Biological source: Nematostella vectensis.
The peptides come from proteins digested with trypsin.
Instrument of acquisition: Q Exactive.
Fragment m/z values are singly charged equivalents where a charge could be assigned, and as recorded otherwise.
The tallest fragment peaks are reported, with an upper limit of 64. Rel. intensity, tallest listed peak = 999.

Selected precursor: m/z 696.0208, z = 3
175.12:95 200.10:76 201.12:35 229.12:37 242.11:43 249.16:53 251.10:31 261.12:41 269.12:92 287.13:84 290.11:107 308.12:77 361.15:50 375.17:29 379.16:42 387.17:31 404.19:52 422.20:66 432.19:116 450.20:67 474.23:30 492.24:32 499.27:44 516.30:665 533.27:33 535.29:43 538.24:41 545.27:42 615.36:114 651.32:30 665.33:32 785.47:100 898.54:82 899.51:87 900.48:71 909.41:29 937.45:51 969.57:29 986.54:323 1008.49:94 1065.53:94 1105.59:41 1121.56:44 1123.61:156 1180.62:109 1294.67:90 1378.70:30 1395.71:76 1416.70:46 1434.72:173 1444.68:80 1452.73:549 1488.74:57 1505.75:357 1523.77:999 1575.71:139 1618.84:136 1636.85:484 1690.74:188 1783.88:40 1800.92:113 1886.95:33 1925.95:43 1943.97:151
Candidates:
  AAGSYIAGTNGHSNGLVPMLR - 99%
PTMs: none; Formula: C89H144N28O28S; Matched intensity: 76%; Precursor neutral mass: 2085.041 Da; Residues the ladder does not order: G15-L16, P18-L20
Peak labels: y1 = 175.12, b3 = 200.10, int SY = 251.10, b4-H2O = 269.12, b4 = 287.13, int GSY-H2O = 290.11, int GSY = 308.12, int AGSY = 379.16, a5 = 422.20, b5-H2O = 432.19, b5 = 450.20, y4-NH3 = 499.27, y4 = 516.30, b6-H2O = 545.27, y5 = 615.36, y7 = 785.47, y8 = 899.51, y9 = 986.54, y10-H2O = 1105.59, y10 = 1123.61, y11 = 1180.62, y12 = 1294.67, y13-NH3 = 1378.70, y13 = 1395.71, y14-H2O = 1434.72, y14 = 1452.73, y15-H2O = 1505.75, y15 = 1523.77, y16-H2O = 1618.84, y16 = 1636.85, y18 = 1886.95, y19-H2O = 1925.95, y19 = 1943.97